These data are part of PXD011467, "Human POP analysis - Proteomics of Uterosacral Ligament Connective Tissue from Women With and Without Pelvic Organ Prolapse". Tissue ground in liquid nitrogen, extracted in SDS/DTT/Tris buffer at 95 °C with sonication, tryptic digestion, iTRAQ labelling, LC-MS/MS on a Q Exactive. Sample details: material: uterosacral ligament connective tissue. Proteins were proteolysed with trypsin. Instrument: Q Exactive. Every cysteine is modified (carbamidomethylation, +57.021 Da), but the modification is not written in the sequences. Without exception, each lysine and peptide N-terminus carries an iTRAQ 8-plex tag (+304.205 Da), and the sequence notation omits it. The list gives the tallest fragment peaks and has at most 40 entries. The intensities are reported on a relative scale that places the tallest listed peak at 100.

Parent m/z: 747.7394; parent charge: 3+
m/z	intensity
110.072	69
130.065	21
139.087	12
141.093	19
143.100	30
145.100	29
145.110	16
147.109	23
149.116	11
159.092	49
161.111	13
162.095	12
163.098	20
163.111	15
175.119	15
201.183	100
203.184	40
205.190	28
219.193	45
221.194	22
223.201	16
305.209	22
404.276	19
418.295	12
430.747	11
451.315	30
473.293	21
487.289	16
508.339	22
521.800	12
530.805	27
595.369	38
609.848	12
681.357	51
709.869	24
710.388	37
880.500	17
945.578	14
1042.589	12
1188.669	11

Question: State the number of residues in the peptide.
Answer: The peptide has 15 residues.

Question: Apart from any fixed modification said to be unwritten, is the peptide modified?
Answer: No modification to report.

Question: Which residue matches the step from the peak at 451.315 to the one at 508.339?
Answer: Here the gap is 57.024, a match for glycine (G) with its residue mass of 57.021.

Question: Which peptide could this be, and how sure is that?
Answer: NRPTSISWDGLDSGK
Assignment confidence: firm

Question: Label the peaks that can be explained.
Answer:
  159.092 Imm-W
  430.747 b5^2
  451.315 y1
  487.289 b6^2
  508.339 y2
  521.800 b7-H2O^2
  530.805 b7^2
  595.369 y3
  681.357 b9^2
  709.869 b10^2
  880.500 y6
  1042.589 b7-H2O